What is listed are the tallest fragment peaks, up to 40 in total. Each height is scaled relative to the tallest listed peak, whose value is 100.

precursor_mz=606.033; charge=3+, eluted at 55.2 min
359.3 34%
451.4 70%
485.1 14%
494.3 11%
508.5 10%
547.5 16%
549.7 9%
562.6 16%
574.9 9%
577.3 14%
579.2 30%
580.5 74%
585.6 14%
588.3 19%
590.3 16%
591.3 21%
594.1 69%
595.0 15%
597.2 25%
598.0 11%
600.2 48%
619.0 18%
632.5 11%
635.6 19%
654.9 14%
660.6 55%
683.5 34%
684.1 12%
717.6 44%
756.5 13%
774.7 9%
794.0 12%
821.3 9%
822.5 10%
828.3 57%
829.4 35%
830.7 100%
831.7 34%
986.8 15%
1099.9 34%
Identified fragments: y_1 +K[+304.2071] = 451.4, y_2 +E = 580.5, y_3 +H = 717.6, y_3++ = 359.3, y_4 +L = 830.7, y_7++ +PTQ = 579.2, y_8++ +L = 635.6, b_2 +[+304.2071]-IE = 547.5, b_3 +L = 660.6, b_6 +PTQ = 986.8, b_7 +L = 1099.9, b_8++ +H = 619.0, b_9++ +E = 683.5, y_2-H2O = 562.6, b_6-H2O++ = 485.1, a_3 = 632.5, prec-H2O+++ = 600.2, y_4 isotope = 831.7
Candidates:
* [+304.2071]-IELPTQLHEK[+304.2071] [99%]
Explained intensity: 62% | Cleavages seen: 6 of 9 | Order taken from the database: I1-E2, P4-Q6

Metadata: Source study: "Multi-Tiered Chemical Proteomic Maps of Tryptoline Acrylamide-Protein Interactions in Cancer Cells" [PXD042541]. Derived from Homo sapiens. Conditions of this sample: strain: Ramos; material: cells. For digestion, trypsin was used. The technique used to fragment the peptides was CID. Expect fragment mass errors of up to 0.5 m/z.